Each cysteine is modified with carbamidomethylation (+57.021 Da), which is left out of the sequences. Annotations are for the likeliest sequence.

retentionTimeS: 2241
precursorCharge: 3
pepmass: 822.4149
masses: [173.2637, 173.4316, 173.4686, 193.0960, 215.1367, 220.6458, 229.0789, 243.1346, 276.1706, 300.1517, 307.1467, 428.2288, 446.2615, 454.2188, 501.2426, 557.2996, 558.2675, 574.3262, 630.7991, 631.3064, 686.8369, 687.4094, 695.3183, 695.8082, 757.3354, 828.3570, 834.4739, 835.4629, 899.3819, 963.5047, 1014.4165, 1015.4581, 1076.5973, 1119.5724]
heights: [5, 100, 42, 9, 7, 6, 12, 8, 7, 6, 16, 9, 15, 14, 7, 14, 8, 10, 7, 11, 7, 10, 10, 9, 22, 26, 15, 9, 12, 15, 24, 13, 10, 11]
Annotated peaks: y4+ = 446.2615, y5+ +Q = 574.3262, y6+ +I = 687.4094, y7+ +F = 834.4739, y8+ +E = 963.5047, y9+ +I = 1076.5973, b2+ +[Delta:H(2)C(2)]-SD = 229.0789, b7++ = 428.2288, b10++ +FEE = 630.7991, b11++ +E = 695.3183, y5-NH3+ = 557.2996, b10++ isotope = 631.3064
Call: [Delta:H(2)C(2)]-SDFKLHTFEEEIEFIQGLEK
P(correct): 0.35
Competing matches: another sequence or form (prob. 0.65)
Precursor neutral mass: 2464.223 Da

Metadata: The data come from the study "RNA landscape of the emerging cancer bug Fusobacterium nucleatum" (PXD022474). The specimen is from Fusobacterium nucleatum subsp. nucleatum ATCC 23726. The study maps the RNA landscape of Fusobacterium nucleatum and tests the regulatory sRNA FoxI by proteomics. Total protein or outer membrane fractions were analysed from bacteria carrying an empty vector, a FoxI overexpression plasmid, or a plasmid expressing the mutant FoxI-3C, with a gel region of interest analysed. Sample conditions: strain: ATCC 23726. Protease used: trypsin. Recorded with HCD fragmentation (instrument: Orbitrap Fusion).